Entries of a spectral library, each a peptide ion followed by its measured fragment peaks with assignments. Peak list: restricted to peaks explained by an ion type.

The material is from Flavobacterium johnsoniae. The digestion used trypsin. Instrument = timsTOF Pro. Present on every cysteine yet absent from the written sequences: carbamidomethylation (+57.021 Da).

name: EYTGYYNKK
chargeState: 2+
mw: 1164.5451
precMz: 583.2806
mz: [293.112, 376.146, 437.231, 552.311, 574.275, 715.375, 772.398, 855.446, 856.423, 873.341, 873.454, 1019.453, 1020.449]
RelativeIntensity: [139, 165, 149, 523, 484, 573, 450, 120, 73, 149, 999, 58, 60]
label: ["b2+", "b3-H2O+", "y7++", "y4+", "p-H2O++", "y5+", "y6+", "y7-H2O+", "y7-NH3+", "b7-H2O+", "y7+", "b8+", "b8+ isotope"]
Probability correct: 0.99

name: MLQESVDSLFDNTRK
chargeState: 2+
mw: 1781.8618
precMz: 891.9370
mz: [373.188, 474.236, 490.757, 501.277, 502.234, 518.304, 705.847, 826.407, 872.380, 883.436, 962.512, 980.520, 1095.549, 1281.639, 1538.740, 1782.866]
RelativeIntensity: [42, 18, 18, 12, 20, 32, 24, 25, 34, 27, 11, 24, 12, 29, 85, 999]
label: ["b3+", "a4+", "y8++", "y4-NH3+", "b4+", "y4+", "y12++", "y14++", "b8-H2O+", "p-NH3++", "y8-H2O+", "y8+", "y9+", "y11+", "y13+", "p+"]
Probability correct: 0.99